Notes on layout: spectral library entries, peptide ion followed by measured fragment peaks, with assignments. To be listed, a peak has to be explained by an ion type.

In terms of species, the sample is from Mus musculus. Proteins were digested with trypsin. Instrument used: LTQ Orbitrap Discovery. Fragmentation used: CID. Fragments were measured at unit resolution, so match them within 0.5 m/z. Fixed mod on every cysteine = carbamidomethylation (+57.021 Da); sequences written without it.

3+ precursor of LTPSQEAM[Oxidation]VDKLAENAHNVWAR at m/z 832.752
    756.2 Th, 50 (b14-18^2)
    761.7 Th, 999 (y20^3)
    1093.2 Th, 22 (y19^2)
    1141.7 Th, 227 (y20^2)
ID confidence: 0.99

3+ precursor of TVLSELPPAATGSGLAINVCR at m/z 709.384
    335.2 Th, 271 (y2)
    548.4 Th, 859 (y4)
    574.3 Th, 164 (y11^2)
    641.3 Th, 227 (b14^2)
    661.5 Th, 337 (y5)
    662.5 Th, 136 (y5 13C)
    732.3 Th, 518 (y6)
    742.4 Th, 999 (y15^2)
    798.8 Th, 617 (y16^2)
    863.4 Th, 164 (y17^2)
    896.4 Th, 447 (b19^2)
    907.3 Th, 339 (y18^2)
    963.3 Th, 524 (y19^2)
    976.5 Th, 245 (b20^2)
ID confidence: 0.99

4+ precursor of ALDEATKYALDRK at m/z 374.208
    152.2 Th, 67 (y2^2)
    157.0 Th, 49 (a2)
    185.0 Th, 56 (b2)
    399.1 Th, 26 (y10^3)
    437.3 Th, 999 (y11^3)
    474.9 Th, 313 (y12^3)
    498.0 Th, 34 (y8^2)
    524.4 Th, 29 (y9-18^2)
    533.4 Th, 186 (y9^2)
    598.0 Th, 61 (y10^2)
    1076.6 Th, 12 (b10)
ID confidence: 0.99

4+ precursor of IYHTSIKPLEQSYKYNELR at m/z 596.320
    277.0 Th, 49 (b2)
    414.1 Th, 73 (b3)
    514.0 Th, 316 (y12^3)
    527.5 Th, 894 (b9^2)
    531.4 Th, 73 (y4)
    556.7 Th, 98 (y13^3)
    563.7 Th, 153 (b14^3)
    601.0 Th, 56 (y9^2)
    623.6 Th, 114 (y15^3)
    657.2 Th, 800 (y16^3)
    690.3 Th, 301 (b12-18^2)
    694.3 Th, 170 (y5)
    699.2 Th, 171 (b17^3 or b12^2)
    702.8 Th, 884 (y17^3)
    715.5 Th, 69 (b6)
    721.7 Th, 109 (y11^2)
    757.3 Th, 453 (y18^3)
    770.5 Th, 999 (y12^2)
    934.6 Th, 71 (y15^2)
    985.2 Th, 117 (y16^2)
ID confidence: 0.99